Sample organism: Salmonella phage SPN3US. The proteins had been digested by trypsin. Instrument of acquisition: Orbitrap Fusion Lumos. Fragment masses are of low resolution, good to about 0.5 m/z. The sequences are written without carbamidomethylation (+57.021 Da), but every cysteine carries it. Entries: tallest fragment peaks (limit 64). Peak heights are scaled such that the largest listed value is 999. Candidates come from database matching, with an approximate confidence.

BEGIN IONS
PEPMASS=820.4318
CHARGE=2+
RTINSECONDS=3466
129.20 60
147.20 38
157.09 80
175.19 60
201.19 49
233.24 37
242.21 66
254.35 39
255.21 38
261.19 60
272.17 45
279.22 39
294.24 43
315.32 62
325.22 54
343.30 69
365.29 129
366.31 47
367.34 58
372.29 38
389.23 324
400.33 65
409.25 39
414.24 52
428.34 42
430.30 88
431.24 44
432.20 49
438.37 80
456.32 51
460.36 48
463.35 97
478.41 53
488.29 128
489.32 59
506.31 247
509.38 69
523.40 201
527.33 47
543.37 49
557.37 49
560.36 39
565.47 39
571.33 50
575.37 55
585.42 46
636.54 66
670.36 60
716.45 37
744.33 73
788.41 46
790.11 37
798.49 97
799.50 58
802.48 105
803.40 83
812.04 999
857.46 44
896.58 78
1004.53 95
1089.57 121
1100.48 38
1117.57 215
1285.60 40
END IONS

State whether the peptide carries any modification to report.
Modifications to report: none.

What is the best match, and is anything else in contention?
#1 RNETNELFIPPGPR (0.99)

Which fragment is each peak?
129.20 a1, 157.09 y1-H2O, 175.19 y1, 272.17 y2, 372.29 a3, 400.33 b3, 409.25 y4-NH3, 506.31 y5-NH3, 523.40 y5, 636.54 y6, 716.45 a6, 744.33 b6, 857.46 b7, 896.58 y8, 1004.53 b8, 1089.57 a9, 1117.57 b9

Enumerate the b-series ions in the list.
b3, b6, b7, b8 and b9.